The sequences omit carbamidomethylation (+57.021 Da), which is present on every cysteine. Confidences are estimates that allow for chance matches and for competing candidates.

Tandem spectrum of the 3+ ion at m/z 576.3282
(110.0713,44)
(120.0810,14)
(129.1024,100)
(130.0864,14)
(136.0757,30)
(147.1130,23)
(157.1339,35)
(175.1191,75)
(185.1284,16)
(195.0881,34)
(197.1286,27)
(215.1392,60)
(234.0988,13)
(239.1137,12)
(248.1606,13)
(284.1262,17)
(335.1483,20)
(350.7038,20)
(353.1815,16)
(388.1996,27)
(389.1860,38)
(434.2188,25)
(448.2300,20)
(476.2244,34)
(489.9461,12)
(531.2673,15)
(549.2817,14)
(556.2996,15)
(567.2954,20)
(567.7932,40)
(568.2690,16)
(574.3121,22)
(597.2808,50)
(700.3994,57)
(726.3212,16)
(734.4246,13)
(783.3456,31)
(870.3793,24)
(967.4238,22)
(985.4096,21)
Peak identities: y(1) +K (147.11), y(2) +T (248.16), y(6) (700.40), y(6)^2 (350.70), y(1)-H2O (129.10), y(1)-NH3 (130.09), y(13)-NH3^2 (734.42), b(3)-H2O (353.18), a(2) (215.14)
Call: EIQALKDTKPQVQTK 60%
Precursor neutral mass: 1725.963 Da

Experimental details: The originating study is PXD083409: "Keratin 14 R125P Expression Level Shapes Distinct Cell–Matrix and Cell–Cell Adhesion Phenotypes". The sample is from Homo sapiens. The sample: material: integrin adhesion complexes from keratinocytes; time: 72 h culture; extract: DTBP-crosslinked integrin adhesion complex isolation, in-gel trypsin digestion. The sample was digested using trypsin. Spectrometer: Q Exactive HF.